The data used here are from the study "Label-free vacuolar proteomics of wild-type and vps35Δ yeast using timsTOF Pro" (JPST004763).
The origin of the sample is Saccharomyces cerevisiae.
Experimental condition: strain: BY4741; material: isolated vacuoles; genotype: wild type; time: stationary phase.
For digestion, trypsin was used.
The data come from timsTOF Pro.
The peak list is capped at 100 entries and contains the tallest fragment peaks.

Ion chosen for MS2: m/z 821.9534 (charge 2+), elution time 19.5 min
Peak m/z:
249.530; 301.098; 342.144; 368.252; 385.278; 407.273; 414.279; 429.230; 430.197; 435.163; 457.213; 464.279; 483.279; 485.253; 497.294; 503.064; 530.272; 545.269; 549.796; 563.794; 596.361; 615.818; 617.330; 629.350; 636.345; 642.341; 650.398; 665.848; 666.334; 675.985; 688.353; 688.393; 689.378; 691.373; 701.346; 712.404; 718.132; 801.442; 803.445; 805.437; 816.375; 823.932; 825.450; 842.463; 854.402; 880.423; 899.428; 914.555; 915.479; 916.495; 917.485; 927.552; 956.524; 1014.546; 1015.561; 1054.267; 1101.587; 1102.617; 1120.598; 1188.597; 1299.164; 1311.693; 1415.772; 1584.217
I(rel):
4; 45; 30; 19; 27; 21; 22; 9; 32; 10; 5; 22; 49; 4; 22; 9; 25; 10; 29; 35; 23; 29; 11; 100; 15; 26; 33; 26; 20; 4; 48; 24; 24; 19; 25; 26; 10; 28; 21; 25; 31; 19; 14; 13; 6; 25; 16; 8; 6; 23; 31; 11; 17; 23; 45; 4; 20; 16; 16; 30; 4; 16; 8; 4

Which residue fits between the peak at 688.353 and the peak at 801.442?
The match is leucine or isoleucine (L/I): gap 113.089, residue mass 113.084.

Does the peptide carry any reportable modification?
No modification to report.

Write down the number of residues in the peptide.
Number of residues: 15.

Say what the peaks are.
617.330	y5
688.353	y6
801.442	y7
915.479	y8
1014.546	y9
1101.587	y10
615.818	y11++
629.350	b6
842.463	b8
1311.693	y12-H2O
825.450	b8-NH3
429.230	int(IVES)

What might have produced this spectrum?
SLIVESVNLADNQLK
Probability: 0.99